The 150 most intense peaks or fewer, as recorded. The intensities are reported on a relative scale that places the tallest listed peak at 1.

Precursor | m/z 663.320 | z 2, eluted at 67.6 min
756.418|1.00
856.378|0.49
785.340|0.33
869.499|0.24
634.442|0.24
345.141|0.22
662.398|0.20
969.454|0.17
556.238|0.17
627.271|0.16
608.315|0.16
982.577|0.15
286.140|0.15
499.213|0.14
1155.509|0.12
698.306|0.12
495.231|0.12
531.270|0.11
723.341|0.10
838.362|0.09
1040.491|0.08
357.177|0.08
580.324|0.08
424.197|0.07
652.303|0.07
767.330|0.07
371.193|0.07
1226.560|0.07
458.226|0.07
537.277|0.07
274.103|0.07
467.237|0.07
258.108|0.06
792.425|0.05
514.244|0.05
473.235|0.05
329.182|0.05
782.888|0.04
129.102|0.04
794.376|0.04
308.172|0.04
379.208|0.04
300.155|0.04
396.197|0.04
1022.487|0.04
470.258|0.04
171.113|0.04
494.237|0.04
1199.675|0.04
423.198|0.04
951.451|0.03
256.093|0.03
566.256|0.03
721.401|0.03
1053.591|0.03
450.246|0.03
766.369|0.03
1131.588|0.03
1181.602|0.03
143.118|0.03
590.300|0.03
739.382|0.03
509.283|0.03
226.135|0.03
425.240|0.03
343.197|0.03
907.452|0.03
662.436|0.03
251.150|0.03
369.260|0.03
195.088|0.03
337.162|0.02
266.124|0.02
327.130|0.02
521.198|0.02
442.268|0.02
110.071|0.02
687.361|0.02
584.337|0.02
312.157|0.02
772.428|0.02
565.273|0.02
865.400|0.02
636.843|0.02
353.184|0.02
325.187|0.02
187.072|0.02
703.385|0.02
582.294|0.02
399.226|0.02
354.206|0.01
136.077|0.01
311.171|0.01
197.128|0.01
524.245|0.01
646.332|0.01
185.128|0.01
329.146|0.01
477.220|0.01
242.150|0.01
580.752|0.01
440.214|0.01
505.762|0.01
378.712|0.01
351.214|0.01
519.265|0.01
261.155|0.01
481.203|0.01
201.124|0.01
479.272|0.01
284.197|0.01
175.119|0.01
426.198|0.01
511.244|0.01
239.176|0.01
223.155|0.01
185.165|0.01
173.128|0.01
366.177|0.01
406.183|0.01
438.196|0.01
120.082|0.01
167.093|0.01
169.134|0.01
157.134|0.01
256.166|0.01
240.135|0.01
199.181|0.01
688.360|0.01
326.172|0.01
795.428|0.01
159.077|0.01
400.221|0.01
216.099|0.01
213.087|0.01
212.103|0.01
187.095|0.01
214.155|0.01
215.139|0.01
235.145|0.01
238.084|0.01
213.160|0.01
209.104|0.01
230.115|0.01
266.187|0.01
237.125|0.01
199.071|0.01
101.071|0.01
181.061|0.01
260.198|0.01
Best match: VADALASAAGHLDD, very high
Monoisotopic mass: 1324.6259 Da
Share of listed intensity explained: 38%
Bonds covered: 10 of 13
Protein match: Hemoglobin subunit alpha (Hba, P01942)
Protein positions: 63-76
Neutral mass: 1324.625 Da
Residues whose order the peaks leave open: H11-D14
Matched peaks: {"499.213": "y4", "556.238": "y5", "627.271": "y6", "698.306": "y7", "785.340": "y8", "856.378": "y9", "969.454": "y10", "1040.491": "y11", "1155.509": "y12", "1226.560": "y13", "171.113": "b2", "286.140": "b3", "357.177": "b4", "470.258": "b5", "481.203": "y4-18", "767.330": "y8-18", "838.362": "y9-18", "951.451": "y10-18", "1022.487": "y11-18", "143.118": "a2", "329.182": "a4", "442.268": "a5", "212.103": "int. ASA-18", "230.115": "int. ASA", "256.166": "int. ALA", "258.108": "int. ADA", "266.124": "int. AGH", "300.155": "int. DAL", "308.172": "int. GHL", "337.162": "int. AAGH", "343.197": "int. ALAS", "366.177": "int. HLD", "371.193": "int. ADAL", "379.208": "int. AGHL", "423.198": "int. GHLD", "110.071": "H immonium"}

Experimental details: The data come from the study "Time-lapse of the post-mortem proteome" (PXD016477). Sample organism: Mus musculus. This study follows the proteome of the mouse mandible (dentary) through post-mortem time to see which cellular pathways persist or change after death. Dentaries from adult male mice kept at 21 °C after death were collected at 1, 3, 6, 24, 96, 168 and 720 h post-mortem, with three or four dentaries per time point, and compared by label-free spectral counting. Sample conditions: strain: CBB6F1; material: mandible (dentary); genotype: wild type; treatment: post-mortem at 21 °C; time: 24 h post-mortem. Enzyme: trypsin. Recorded on Q Exactive.